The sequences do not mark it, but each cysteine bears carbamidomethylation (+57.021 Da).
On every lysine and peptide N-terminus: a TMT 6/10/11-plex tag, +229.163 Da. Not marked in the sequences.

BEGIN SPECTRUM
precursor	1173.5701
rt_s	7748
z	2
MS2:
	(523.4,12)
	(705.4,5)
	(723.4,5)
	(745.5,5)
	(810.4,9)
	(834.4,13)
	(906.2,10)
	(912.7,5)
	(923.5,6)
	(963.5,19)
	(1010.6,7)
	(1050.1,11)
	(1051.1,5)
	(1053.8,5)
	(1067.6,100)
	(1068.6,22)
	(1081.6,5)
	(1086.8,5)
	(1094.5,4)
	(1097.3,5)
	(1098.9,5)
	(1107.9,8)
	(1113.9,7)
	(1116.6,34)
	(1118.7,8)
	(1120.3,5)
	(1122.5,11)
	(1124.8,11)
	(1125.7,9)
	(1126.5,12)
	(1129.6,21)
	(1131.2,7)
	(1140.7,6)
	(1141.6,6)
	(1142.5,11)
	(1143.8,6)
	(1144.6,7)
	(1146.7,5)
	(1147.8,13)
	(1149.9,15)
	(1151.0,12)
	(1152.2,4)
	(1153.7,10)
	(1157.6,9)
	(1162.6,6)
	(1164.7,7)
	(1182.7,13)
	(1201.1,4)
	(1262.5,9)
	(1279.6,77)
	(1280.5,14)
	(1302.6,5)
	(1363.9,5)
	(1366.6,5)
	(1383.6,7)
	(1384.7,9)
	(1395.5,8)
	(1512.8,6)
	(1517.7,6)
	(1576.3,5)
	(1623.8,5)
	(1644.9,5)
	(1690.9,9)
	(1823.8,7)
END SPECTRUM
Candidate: VMNMEESNN[Deamidated]GSLSAEFK
Confidence: 99%
Molecular formula: C93[13C]8H162N22[15N]2O35S2
Monoisotopic mass: 2345.1285 Da
Matched intensity: 47%
Bonds covered: 10 of 16
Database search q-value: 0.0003
Taxon: Homo sapiens
Ion assignments: y8 (1067.6), b9 (1279.6), y8 iso1 (1068.6), b6 (963.5), b9 iso1 (1280.5), y9 (1182.7), b5 (834.4), y2 (523.4), y5 (810.4), b9-NH3 (1262.5), y7 (1010.6), b15 (1823.8), y11 (1383.6), y6 (923.5), y12 (1512.8), b4 (705.4), y4 (723.4), y11-NH3 (1366.6)

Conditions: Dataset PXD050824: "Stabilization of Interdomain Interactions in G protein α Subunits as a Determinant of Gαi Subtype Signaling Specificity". The origin of the sample is Homo sapiens. Peptides were produced with trypsin as the protease. Setup: Orbitrap Fusion, CID. Fragments were measured at unit resolution, so match them within 0.5 m/z.